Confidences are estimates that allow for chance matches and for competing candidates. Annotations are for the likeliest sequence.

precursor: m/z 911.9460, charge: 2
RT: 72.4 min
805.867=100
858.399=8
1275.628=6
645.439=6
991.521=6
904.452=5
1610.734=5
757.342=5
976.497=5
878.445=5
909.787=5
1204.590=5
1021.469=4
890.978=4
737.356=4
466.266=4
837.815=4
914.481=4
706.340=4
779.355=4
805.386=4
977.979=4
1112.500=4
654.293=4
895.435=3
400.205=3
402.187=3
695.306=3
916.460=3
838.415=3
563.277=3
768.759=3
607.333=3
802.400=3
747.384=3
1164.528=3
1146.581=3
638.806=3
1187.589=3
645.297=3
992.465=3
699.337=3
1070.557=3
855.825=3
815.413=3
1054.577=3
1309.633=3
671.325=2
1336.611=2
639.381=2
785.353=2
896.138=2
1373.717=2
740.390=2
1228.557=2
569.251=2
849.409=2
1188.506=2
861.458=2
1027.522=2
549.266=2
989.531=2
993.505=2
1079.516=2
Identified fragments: [(638.806, "y13-NH3(2+)"), (706.340, "y7"), (805.386, "y8"), (904.452, "b11"), (1146.581, "y12"), (1275.628, "y13-H2O")]
Best match: LSGGGTGFVAGNVC[Carbamidomethyl]VGSGAR
Estimated probability: 60%
Other contenders: anything else (40%)
Neutral mass: 1821.877 Da

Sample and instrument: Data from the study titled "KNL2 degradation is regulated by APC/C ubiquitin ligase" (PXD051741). Biological source: Arabidopsis thaliana. The sample: extract: IgG bead affinity purification, in-gel tryptic digest. Digest: trypsin. Source instrument: maXis.